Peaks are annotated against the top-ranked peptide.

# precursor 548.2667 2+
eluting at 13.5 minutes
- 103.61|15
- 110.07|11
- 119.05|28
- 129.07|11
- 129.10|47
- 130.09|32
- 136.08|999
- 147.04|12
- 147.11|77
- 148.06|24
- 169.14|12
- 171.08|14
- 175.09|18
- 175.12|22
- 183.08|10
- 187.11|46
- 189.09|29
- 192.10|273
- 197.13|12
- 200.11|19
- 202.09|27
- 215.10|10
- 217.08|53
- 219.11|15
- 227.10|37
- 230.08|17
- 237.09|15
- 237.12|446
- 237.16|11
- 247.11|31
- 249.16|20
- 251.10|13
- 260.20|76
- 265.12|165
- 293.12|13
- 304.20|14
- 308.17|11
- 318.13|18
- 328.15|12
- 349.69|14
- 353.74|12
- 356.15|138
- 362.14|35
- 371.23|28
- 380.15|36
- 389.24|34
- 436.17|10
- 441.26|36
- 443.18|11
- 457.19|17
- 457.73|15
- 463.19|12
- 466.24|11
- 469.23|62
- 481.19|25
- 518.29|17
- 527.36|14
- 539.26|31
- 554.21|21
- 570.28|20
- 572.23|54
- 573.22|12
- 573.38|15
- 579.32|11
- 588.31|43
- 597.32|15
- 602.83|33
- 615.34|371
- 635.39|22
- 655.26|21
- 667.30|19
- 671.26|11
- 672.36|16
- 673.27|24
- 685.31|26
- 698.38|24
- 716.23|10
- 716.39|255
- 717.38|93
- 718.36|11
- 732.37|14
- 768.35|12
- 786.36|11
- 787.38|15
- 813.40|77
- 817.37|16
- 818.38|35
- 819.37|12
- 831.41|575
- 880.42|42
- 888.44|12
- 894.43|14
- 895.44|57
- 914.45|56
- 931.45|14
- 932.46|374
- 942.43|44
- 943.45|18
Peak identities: Imm-Y (136.08); y7 (831.41); a2 (237.12); y8 (932.46); y5 (615.34); y6 (716.39); b2 (265.12); PEE internal (356.15); y1 (147.11); y7-H2O (813.40); y2 (260.20); PEEI internal (469.23); y8-H2O (914.45); TD internal (217.08); y1-H2O (129.10); PE internal (227.10); b3 (380.15); b3-H2O (362.14); y3 (389.24); y1-NH3 (130.09); precursor-H2O++ (539.26); b2-H2O (247.11); TD-CO internal (189.09); y3-H2O (371.23); b4 (481.19); y6-H2O (698.38); TDT internal (318.13); y4 (518.29); TPEE internal (457.19); y8-H2O++ (457.73); y5-H2O (597.32); y6-H2O++ (349.69); TPE internal (328.15); b4-H2O (463.19); DTPE internal (443.18); y5++ (308.17)
Top hit: YTDTPEEIK
Estimated confidence: 99%
Error: +5.2 ppm
Explained intensity: 73%
Bond coverage: 8 of 8
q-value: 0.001
From protein: Formate--tetrahydrofolate ligase (fhs, A0A1M6DXT7)
Observed mass: 1094.519 Da
Termini: one end was not made by the enzyme

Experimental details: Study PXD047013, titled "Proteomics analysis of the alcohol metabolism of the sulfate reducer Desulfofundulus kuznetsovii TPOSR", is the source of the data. The biological source of the sample is Desulfofundulus sp. TPOSR. Experimental condition: strain: TPOSR (DSM 110707); genome: GCF_011393055.1; material: cells; time: mid-exponential phase. Enzyme used for proteolysis: trypsin. Precursors were fragmented using HCD; instrument: Orbitrap Exploris 480.